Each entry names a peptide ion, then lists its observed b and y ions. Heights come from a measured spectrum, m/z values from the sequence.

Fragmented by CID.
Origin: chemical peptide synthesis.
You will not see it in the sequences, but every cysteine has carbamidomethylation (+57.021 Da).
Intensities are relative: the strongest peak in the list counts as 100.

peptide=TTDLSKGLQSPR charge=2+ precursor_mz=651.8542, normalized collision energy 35
203.103 3 b2
272.172 13 y2
318.130 38 b3
329.188 5 y6^2
359.204 28 y3
393.235 5 y7^2
431.214 13 b4
436.751 18 y8^2
472.756 31 b9^2
487.262 44 y4
493.293 59 y9^2
518.246 21 b5
550.807 79 y10^2
564.798 3 b11^2
600.346 31 y5
601.330 28 y11^2
657.368 100 y6
703.362 8 b7
785.463 69 y7
816.446 13 b8
872.495 95 y8
944.505 13 b9
985.579 15 y9
1031.537 8 b10
1100.606 18 y10

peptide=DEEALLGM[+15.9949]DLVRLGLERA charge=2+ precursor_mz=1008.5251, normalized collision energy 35
374.119 2 b3
445.157 8 b4
513.825 36 y9^2
545.304 8 y5
558.241 10 b5
571.338 4 y10^2
658.388 12 y6
671.325 12 b6
673.366 4 y12^2
728.346 6 b7
729.909 2 y13^2
786.451 4 y14^2
814.489 6 y7
821.969 30 y15^2
875.382 2 b8
886.490 22 y16^2
913.558 4 y8
951.012 100 y17^2
964.001 20 b17^2
990.408 10 b9
1026.642 64 y9
1141.669 6 y10
1202.561 2 b11
1358.662 6 b12
1471.746 4 b13
1770.894 8 b16
1771.974 4 y16

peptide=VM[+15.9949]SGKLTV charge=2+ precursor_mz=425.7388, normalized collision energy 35
219.134 8 y2
247.111 25 b2
316.675 6 b6^2
334.143 8 b3
367.199 44 b7^2
376.205 69 y7^2
517.334 8 y5
519.260 3 b5
604.366 100 y6
632.344 8 b6
733.391 19 b7
751.402 8 y7

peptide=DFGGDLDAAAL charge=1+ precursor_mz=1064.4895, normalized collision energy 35
492.173 1 b5
605.257 6 b6
720.284 7 b7
745.373 1 y8
791.321 17 b8
802.394 4 y9
862.358 68 b9
933.395 100 b10

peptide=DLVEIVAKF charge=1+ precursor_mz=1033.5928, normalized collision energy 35
328.187 11 b3
365.218 6 y3
457.229 47 b4
464.287 15 y4
570.313 90 b5
577.371 12 y5
669.382 100 b6
706.413 9 y6
740.419 81 b7
805.482 11 y7
868.514 7 b8
918.566 20 y8